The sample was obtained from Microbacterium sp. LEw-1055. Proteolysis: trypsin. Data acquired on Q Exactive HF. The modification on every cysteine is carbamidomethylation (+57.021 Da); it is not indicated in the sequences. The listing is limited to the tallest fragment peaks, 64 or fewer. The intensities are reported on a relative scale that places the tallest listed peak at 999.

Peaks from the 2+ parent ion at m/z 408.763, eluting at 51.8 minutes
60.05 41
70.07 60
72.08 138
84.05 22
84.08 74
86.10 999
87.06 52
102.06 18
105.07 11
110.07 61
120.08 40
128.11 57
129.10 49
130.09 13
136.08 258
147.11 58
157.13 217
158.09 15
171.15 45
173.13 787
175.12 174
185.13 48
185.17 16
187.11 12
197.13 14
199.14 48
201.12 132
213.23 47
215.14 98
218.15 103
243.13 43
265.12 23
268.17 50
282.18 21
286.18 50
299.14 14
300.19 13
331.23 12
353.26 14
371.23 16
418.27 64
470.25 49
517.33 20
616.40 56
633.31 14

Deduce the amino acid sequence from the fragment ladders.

The 2+ precursor at m/z 408.763 corresponds to a neutral mass of 815.511 Da.

Start at 19.018 (water plus a proton) and follow the y series from the C-terminus:
y1 147.11: +128.09 = K
y2 218.15: +71.04 = A
y3 331.23: +113.08 = L/I
y4 418.27: +87.04 = S
y5 517.33: +99.06 = V
y6 616.40: +99.07 = V
The last y ion falls 200.12 short of MH+, which corresponds to a mass that would fit L/I + S, or T + V

b series, read from the N-terminus, beginning at a proton (1.007):
b2 201.12: +200.11 = a mass that would fit L/I + S, or T + V
b3 300.19: +99.07 = V

Sequence with mass gaps: [200.11]VVSLAK. I and L are not distinguished.

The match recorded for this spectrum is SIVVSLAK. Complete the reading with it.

SI accounts for the 200.11 gap (calc. 200.116).
The peptide's calculated mass is 815.512 Da.

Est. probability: 99%
Ion assignments: a1 60.05, V immonium 72.08, K-NH3 immonium 84.08, L/I immonium 86.10, y1-H2O 129.10, y1-NH3 130.09, y1 147.11, internal-LA-CO 157.13, internal-VV-CO 171.15, a2 173.13, internal-LA 185.13, internal-VS 187.11, internal-VV 199.14, b2 201.12, y2 218.15, internal-VVS-H2O 268.17, b3-H2O 282.18, internal-VVS 286.18, b3 300.19, y3 331.23, internal-VSLA 371.23, y4 418.27, y5 517.33, y6 616.40